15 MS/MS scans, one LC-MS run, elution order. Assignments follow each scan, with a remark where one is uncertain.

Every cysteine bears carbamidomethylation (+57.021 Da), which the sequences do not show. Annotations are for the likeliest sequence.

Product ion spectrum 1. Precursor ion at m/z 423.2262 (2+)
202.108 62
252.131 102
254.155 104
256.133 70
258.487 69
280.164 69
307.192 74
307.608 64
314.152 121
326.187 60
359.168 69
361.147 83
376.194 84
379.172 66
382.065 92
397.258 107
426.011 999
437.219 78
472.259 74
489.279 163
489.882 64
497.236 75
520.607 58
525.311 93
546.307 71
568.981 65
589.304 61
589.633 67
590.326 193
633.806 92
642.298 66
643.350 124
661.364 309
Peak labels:
ion	m/z
y4	489.279
y5 +T	590.326
b3 +SAP	256.133
y4-NH3	472.259
Matches: {"SAPTGEKR": 0.35}

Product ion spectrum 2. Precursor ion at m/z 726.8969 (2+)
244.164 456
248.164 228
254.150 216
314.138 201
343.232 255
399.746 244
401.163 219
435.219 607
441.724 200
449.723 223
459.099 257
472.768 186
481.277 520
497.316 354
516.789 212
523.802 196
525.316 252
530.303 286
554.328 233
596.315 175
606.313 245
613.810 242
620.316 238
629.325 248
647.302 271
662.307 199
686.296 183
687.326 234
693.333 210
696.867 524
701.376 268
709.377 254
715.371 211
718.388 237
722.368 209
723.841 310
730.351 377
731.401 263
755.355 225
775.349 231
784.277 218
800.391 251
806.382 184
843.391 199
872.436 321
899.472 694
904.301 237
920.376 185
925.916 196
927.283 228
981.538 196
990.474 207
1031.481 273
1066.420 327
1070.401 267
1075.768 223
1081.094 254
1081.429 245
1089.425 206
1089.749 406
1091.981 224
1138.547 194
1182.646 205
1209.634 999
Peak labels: no assignments
Matches: no confident match

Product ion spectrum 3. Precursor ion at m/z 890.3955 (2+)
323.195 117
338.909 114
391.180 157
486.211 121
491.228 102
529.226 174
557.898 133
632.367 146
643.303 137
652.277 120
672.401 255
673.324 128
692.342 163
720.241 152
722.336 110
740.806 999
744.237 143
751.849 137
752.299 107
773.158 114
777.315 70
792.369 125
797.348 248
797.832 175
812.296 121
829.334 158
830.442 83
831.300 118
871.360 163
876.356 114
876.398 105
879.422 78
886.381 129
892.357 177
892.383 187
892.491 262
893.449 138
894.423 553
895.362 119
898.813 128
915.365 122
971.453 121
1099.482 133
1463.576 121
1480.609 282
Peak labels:
ion	m/z
y3 +DEK	391.180
y6 +SSS	652.277
y14	1480.609
y14^2	740.806
y15^2 +L	797.348
y14-NH3	1463.576
internal PNTTD	529.226
Matches: {"SVLPNTTDNGESSSDEK": 0.80}

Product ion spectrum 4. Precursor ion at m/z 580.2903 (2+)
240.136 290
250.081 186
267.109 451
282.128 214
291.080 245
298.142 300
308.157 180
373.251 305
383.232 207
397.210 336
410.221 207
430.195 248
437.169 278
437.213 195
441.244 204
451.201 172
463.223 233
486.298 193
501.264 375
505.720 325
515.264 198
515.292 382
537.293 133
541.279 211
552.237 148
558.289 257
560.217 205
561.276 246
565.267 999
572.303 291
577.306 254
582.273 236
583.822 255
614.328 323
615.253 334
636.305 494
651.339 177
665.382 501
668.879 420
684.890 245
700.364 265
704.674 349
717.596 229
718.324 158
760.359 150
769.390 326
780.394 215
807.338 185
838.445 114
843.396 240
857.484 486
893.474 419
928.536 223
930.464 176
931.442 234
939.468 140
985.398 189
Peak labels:
ion	m/z
y3 +VVR	373.251
y5 +YD	651.339
y6 +E	780.394
y7 +L	893.474
b2 +EH	267.109
Matches: {"EHLEYDVVR": 0.50}

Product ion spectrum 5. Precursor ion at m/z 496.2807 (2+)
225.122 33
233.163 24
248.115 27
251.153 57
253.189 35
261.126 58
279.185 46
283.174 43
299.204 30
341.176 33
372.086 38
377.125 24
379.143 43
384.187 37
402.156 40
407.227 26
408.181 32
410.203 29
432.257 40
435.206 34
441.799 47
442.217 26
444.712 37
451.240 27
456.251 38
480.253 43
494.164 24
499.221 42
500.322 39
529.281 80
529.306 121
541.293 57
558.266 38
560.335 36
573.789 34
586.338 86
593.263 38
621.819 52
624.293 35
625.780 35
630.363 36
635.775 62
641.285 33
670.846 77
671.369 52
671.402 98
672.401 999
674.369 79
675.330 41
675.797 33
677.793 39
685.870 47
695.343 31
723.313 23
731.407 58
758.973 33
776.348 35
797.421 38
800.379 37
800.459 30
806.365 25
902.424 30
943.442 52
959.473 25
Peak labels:
ion	m/z
y4	432.257
y5 +P	529.306
y6 +T	630.363
y7 +T	731.407
a2	233.163
Matches: {"FLTTPSIGR": 0.75}

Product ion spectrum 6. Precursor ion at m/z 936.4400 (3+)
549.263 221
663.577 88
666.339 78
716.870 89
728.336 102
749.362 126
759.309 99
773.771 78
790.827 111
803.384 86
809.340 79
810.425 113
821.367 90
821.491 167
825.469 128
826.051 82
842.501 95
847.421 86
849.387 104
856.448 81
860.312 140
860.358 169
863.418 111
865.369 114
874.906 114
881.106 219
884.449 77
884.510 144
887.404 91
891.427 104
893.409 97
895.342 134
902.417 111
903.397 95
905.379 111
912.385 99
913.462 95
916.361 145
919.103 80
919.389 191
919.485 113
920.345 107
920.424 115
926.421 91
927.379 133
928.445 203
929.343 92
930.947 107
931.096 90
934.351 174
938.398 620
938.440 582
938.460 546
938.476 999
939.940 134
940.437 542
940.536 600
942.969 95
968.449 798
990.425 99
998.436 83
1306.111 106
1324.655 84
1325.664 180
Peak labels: no assignments
Matches: unidentified

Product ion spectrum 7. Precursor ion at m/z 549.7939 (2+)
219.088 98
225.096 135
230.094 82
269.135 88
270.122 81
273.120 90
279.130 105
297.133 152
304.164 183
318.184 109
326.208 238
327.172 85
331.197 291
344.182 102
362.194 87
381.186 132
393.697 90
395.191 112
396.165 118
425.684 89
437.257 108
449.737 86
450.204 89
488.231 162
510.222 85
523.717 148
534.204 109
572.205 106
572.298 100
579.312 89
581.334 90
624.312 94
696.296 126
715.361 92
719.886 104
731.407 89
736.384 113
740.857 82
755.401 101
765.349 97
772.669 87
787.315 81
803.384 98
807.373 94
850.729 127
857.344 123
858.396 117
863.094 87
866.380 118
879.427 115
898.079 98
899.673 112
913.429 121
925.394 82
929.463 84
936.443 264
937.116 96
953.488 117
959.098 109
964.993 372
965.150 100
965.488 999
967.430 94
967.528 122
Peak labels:
ion	m/z
y3 +PSK	331.197
y5 +TF	579.312
Matches: {"FSVVSTFPSK": 0.45}

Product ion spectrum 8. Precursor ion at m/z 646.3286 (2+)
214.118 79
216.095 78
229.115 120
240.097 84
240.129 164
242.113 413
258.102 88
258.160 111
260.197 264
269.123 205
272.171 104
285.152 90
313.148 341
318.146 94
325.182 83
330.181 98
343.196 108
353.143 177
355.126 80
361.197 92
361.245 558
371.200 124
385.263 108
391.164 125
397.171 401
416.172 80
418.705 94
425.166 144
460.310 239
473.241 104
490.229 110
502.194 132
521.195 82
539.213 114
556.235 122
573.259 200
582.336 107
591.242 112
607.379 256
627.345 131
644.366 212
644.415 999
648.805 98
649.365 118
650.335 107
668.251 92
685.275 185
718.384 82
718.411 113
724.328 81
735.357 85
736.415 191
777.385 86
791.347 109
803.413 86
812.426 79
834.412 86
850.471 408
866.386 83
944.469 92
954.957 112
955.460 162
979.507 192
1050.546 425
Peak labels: no assignments
Matches: no peptide assigned

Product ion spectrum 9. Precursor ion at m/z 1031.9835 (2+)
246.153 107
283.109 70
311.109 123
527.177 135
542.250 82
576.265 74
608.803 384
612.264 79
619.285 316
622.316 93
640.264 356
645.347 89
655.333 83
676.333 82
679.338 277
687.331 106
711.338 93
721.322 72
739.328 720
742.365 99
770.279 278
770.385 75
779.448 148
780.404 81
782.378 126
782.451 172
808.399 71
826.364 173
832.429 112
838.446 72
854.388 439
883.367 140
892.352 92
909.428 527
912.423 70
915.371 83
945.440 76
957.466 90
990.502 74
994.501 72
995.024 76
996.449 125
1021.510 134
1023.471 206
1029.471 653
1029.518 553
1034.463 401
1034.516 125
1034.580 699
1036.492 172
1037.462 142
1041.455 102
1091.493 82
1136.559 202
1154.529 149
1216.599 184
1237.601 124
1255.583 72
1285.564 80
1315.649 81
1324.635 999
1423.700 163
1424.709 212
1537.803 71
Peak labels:
ion	m/z
y6	622.316
y7 +G	679.338
y9 +TE	909.428
y11 +NI	1136.559
y12 +T	1237.601
y13 +S	1324.635
y14 +V	1423.700
b2 +M[+15.9949]Y	311.109
b4 +SE	527.177
b5 +L	640.264
b6 +V	739.328
b7 +S	826.364
b9 +TN	1041.455
b10 +I	1154.529
b11 +T	1255.583
b5-CH4SO	576.265
b6-H2O	721.322
a2	283.109
a5	612.264
a6	711.338
precursor-NH3^2	1023.471
y14 M+1	1424.709
Matches: {"M[+15.9949]YSELVSTNITEGGPYASK": 0.99}
Share of listed intensity explained: 41%
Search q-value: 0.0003
Organism: Arabidopsis thaliana

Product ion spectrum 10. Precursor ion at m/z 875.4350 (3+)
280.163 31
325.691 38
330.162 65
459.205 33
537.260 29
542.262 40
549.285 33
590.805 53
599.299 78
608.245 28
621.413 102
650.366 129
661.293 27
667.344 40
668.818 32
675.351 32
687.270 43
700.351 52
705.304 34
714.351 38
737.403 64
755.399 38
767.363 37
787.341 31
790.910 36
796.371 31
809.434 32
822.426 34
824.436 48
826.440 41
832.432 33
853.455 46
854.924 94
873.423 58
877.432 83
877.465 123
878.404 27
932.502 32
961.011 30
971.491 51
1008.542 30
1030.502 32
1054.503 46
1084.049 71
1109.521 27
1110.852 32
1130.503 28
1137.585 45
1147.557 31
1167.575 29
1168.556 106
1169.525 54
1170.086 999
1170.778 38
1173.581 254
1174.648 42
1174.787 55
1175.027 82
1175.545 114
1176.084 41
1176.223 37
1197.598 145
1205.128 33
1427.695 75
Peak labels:
ion	m/z
y6	650.366
y6^2	325.691
y7 +S	737.403
y8 +S	824.436
y9 +F	971.491
y11 +PE	1197.598
y11^2	599.299
y14^2 +HVF	790.910
y15^2 +Q	854.924
y17^2 +LV	961.011
b3 +SEL	330.162
b4 +E	459.205
b12	1427.695
b12^2	714.351
y10-NH3^2	542.262
b6-NH3	687.270
Matches: {"SELENMLVQHVFPEFSSPAGHLR": 0.90}
Share of listed intensity explained: 23%
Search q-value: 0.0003

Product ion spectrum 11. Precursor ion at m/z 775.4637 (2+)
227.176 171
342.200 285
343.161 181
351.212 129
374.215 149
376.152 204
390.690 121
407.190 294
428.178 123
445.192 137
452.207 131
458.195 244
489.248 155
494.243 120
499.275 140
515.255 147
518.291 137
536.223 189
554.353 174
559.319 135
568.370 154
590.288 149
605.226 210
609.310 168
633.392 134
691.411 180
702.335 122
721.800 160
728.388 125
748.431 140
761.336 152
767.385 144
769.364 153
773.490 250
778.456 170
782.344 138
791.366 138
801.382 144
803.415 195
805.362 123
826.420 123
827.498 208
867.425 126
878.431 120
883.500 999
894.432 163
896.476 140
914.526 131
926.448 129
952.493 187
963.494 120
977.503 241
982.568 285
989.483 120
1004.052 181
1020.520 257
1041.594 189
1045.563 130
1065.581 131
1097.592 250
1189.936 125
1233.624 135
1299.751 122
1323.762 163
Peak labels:
ion	m/z
y5	559.319
y8 +PLN	883.500
y9 +V	982.568
y10 +D	1097.592
y12 +IL	1323.762
b2 +IL	227.176
b5 +ILD	568.370
Matches: {"ILILDVPLNPSVTR": 0.75}

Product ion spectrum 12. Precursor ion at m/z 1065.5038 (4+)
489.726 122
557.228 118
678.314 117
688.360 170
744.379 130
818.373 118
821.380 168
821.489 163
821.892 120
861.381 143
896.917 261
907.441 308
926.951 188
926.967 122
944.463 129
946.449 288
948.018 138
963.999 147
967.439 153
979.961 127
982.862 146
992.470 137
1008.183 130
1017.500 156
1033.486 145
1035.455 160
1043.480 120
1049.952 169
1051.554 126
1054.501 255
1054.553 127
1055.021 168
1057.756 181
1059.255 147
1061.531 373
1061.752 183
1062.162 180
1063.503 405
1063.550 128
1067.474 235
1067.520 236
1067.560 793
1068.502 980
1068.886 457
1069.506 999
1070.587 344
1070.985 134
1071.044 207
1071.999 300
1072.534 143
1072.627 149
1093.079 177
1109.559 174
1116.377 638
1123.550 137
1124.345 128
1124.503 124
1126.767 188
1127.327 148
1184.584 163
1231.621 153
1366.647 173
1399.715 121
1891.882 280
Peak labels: no assignments
Matches: no peptide assigned

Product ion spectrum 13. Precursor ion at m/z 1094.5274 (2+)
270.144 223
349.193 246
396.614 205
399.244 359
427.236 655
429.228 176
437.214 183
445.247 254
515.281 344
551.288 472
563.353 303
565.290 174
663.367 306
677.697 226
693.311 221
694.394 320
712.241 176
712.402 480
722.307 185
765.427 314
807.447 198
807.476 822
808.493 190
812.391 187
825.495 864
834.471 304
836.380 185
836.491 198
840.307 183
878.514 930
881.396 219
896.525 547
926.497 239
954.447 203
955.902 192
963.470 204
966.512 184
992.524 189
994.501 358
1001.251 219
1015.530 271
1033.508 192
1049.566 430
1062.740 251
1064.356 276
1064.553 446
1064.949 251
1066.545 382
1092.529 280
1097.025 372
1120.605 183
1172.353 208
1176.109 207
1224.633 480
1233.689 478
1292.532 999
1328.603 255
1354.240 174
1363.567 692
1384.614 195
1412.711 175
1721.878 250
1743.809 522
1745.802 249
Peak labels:
ion	m/z
y11	1292.532
y12 +A	1363.567
y16	1743.809
b4	445.247
b7 +PGL	712.402
b8 +I	825.495
b9 +A	896.525
b16	1721.878
b4-H2O	427.236
b7-H2O	694.394
b8-H2O	807.476
b9-H2O	878.514
Matches: {"MLSIPGLIAPNEIQDEM[+15.9949]VDS": 0.90}
Share of listed intensity explained: 36%
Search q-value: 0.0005
Organism: Arabidopsis thaliana
Probably co-isolated: LFESYAEILASQGLLTTAMK/2 at m/z 1093.57, with y3 349.193, y5 551.288, y8 834.471, y10 1049.566, b9 1066.545, y11 1120.605, y12 1233.689

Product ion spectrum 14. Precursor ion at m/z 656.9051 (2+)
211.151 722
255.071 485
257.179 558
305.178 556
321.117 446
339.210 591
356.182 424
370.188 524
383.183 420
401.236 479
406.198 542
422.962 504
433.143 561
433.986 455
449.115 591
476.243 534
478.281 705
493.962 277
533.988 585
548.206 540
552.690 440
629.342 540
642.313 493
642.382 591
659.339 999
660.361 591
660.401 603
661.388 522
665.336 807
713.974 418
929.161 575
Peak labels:
ion	m/z
b4	401.236
Matches: {"LSVTKKPAKGAGR": 0.40}

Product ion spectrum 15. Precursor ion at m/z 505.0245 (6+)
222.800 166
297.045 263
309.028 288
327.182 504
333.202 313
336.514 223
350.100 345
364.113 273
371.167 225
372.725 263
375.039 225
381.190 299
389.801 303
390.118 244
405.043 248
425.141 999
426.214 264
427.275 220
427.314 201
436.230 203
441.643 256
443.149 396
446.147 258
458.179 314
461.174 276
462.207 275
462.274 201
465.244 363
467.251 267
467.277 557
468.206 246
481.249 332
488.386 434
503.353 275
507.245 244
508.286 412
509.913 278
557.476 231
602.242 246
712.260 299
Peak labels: no assignments
Matches: unassigned

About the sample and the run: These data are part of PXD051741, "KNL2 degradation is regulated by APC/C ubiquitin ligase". The sample comes from Arabidopsis thaliana. Experimental condition: extract: IgG bead affinity purification, in-gel tryptic digest. The protease here was trypsin. The spectra were recorded on maXis.